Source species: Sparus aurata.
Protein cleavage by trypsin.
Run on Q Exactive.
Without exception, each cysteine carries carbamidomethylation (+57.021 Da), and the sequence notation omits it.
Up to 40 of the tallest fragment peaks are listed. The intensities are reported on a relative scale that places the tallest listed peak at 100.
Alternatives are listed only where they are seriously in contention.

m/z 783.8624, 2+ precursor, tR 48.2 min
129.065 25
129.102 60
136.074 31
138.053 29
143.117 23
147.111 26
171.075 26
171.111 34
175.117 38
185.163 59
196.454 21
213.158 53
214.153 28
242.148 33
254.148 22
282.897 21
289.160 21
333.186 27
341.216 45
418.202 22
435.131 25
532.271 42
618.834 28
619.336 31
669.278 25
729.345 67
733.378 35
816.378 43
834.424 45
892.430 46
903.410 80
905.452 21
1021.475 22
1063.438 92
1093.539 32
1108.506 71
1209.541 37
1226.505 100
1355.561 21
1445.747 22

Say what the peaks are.
* 136.07 = immonium Y
* 175.12 = y1
* 185.16 = a2
* 213.16 = b2
* 214.15 = int. LQ-CO
* 242.15 = int. LQ
* 289.16 = y2
* 341.22 = b3
* 418.20 = y3
* 729.35 = y6
* 816.38 = y7
* 903.41 = y8
* 1063.44 = y9
* 1226.51 = y10

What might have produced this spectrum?
VLQYCSSPVDENR, 0.99

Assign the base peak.
At m/z 1226.505: y10, corresponding to the last 10 residues (YCSSPVDENR), charge 1+.